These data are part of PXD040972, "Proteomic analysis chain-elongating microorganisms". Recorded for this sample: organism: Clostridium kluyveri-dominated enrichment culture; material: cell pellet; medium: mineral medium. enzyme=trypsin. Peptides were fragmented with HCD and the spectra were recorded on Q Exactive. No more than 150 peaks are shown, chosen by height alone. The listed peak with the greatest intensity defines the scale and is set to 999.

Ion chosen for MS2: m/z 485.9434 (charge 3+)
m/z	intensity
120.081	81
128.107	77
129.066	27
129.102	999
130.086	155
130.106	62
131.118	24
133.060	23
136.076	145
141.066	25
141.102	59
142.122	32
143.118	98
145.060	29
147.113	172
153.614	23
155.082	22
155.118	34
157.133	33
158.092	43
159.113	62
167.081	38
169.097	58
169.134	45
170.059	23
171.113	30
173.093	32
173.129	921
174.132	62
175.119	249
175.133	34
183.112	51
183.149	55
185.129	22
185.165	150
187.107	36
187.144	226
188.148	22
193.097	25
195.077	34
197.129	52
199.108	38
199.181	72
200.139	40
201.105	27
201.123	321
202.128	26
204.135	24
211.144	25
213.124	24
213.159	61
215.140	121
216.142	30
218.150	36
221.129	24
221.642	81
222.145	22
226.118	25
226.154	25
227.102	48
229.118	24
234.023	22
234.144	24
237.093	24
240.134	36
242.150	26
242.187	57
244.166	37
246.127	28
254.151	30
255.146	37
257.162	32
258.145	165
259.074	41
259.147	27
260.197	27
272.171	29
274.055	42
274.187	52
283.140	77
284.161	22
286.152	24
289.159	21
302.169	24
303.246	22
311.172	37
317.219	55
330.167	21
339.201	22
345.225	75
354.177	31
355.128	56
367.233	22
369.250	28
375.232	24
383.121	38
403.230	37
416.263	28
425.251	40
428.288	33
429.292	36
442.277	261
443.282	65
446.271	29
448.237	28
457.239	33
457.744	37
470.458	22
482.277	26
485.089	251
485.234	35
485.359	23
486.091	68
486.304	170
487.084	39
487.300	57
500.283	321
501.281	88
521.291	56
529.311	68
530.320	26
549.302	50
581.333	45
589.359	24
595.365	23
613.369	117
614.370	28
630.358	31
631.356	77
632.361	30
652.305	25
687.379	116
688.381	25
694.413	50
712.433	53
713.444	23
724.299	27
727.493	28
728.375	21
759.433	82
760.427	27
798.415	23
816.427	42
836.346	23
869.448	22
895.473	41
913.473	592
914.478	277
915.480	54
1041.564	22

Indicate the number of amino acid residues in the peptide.
Length: 14 residues.

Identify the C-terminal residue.
Arginine (R).

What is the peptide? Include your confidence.
SLTLKPEGTSPAVR
Conf.: 99%
Alternatives: none in contention

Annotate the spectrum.
175.119 [y1], 274.187 [y2], 345.225 [y3], 442.277 [y4], 221.642 [y4++], 529.311 [y5], 630.358 [y6], 687.379 [y7], 816.427 [y8], 913.473 [y9], 457.239 [y9++], 1041.564 [y10], 521.291 [y10++], 201.123 [b2], 302.169 [b3], 158.092 [y1-NH3], 257.162 [y2-NH3], 425.251 [y4-NH3], 798.415 [y8-H2O], 448.237 [y9-H2O++], 183.112 [b2-H2O], 284.161 [b3-H2O], 173.129 [a2], 174.132 [a2 isotope], 202.128 [b2 isotope], 222.145 [y4++ isotope], 443.282 [y4 isotope], 457.744 [y9++ isotope], 688.381 [y7 isotope], 914.478 [y9 isotope], 915.480 [y9 2nd isotope]

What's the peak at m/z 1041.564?
The ion y10 gives the peak at m/z 1041.564; it corresponds to the last 10 residues (KPEGTSPAVR), charge 1+.

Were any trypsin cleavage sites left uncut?
None.